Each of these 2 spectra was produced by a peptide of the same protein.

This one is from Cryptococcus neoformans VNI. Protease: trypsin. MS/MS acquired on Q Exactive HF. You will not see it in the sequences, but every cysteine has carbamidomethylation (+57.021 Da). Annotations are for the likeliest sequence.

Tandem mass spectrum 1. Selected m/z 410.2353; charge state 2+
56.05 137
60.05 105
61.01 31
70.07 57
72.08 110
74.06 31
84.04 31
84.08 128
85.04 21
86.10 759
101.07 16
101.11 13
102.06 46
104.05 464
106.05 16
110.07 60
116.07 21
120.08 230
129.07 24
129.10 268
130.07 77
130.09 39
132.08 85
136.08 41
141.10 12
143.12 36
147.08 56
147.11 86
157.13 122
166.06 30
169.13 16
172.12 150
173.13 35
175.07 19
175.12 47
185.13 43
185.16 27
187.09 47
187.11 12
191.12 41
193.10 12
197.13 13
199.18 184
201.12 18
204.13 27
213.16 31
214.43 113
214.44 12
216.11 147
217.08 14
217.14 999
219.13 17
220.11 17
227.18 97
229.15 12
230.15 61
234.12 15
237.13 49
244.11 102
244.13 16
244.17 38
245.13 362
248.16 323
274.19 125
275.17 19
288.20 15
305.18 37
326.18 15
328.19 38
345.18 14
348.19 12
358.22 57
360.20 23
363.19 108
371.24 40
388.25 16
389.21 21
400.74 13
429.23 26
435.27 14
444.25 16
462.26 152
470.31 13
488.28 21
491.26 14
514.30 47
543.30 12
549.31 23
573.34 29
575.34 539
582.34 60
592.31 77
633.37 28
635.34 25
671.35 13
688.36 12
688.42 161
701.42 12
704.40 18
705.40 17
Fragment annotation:
* 147.11 = y1
* 248.16 = y2
* 363.19 = y3
* 462.26 = y4
* 575.34 = y5
* 688.42 = y6
* 245.13 = b2
* 358.22 = b3
* 129.10 = y1-H2O
* 130.09 = y1-NH3
* 230.15 = y2-H2O
* 345.18 = y3-H2O
* 444.25 = y4-H2O
* 217.14 = a2
* 185.16 = internal LV-CO
* 199.18 = internal LL-CO
* 213.16 = internal LV
* 217.08 = internal DT
* 227.18 = internal LL
* 328.19 = internal LVD
* 429.23 = internal LVDT
* 72.08 = imm. V
* 74.06 = imm. T
* 84.08 = imm. K-NH3
* 86.10 = imm. L/I
* 101.11 = imm. K
* 104.05 = imm. M
Rank 1: MLLVDTK
ID confidence: very high
Alternative assignments: n/a

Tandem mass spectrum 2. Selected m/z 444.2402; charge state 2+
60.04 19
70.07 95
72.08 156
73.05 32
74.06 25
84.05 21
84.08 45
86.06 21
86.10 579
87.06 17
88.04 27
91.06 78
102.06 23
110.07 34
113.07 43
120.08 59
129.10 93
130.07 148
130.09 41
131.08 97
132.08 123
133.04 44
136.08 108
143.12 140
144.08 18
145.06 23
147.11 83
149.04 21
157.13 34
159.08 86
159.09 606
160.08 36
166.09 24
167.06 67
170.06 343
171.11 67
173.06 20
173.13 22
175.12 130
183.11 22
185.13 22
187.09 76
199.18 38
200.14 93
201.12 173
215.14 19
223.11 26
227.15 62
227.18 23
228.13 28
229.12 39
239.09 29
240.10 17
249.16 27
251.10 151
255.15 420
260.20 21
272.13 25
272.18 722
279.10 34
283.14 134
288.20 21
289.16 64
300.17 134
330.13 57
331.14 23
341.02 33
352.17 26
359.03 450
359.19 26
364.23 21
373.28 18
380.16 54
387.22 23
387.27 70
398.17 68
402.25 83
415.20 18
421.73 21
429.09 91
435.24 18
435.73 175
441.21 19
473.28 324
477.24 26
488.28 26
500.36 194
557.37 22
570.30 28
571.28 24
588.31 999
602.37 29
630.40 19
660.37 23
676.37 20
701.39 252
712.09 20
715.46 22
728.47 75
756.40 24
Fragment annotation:
* 175.12 = y1
* 289.16 = y2
* 402.25 = y3
* 473.28 = y4
* 588.31 = y5
* 701.39 = y6
* 300.17 = b2
* 415.20 = b3
* 272.13 = y2-NH3
* 570.30 = y5-H2O
* 571.28 = y5-NH3
* 272.18 = a2
* 435.24 = precursor-H2O++
* 435.73 = precursor-NH3++
* 157.13 = internal AL-CO
* 185.13 = internal AL
* 201.12 = internal LD-CO
* 228.13 = internal LN
* 229.12 = internal LD
* 86.10 = imm. L/I
* 87.06 = imm. N
* 88.04 = imm. D
* 159.09 = imm. W
Rank 1: WLDALNR
ID confidence: very high
Alternative assignments: n/a

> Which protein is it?
Glutamate synthase [NADH] (CNAG_04862, J9VXJ9).